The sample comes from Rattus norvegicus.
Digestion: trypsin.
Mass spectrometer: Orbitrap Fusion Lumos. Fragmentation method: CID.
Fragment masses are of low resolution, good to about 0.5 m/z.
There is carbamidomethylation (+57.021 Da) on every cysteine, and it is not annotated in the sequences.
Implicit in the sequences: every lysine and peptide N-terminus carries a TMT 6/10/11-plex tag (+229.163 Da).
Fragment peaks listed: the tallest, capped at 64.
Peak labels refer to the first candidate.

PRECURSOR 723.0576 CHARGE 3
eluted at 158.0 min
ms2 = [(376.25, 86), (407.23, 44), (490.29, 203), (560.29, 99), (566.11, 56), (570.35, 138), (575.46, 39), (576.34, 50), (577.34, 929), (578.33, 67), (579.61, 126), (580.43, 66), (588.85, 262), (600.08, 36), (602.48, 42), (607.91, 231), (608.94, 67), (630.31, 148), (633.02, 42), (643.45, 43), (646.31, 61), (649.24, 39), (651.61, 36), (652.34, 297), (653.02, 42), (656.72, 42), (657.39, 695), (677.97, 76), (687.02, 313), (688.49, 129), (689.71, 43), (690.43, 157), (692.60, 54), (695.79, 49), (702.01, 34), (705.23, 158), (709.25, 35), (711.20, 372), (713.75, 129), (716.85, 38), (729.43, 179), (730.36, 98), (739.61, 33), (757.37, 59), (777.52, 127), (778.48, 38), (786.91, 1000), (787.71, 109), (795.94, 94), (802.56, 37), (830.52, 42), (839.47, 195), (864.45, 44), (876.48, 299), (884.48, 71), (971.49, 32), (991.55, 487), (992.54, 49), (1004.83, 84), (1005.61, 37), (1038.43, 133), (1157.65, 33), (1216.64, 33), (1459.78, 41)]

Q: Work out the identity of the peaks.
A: y1 +K = 376.25, y2 +N = 490.29, y3 +S = 577.34, y4 +I = 690.43, y5 +S = 777.52, y6 +S = 864.45, y9++ +PQS = 588.85, y10++ +D = 646.31, b4 = 630.31, b5 +V = 729.43, b6 +F = 876.48, b7 +D = 991.55, b9 +PQ = 1216.64, b10++ +S = 652.34, b11++ +S = 695.79, b12++ +S = 739.61, b13++ +I = 795.94, b14++ +S = 839.47, y3-NH3 = 560.29, b10-H2O++ = 643.45, b11-H2O++ = 687.02, b12-H2O = 1459.78, b13-H2O++ = 786.91, b14-H2O++ = 830.52, y3 isotope = 578.33, b5 isotope = 730.36, y5 isotope = 778.48, b7 isotope = 992.54

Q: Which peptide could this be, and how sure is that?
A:
1) ESALVFDPQSSSISNK (prob. 99%)

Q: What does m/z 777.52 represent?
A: The signal at m/z 777.52 is annotated y5: the last 5 residues (SISNK), charge 1+.

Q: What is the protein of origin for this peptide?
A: Aminopeptidase N (Anpep, P15684), residues 363 to 378.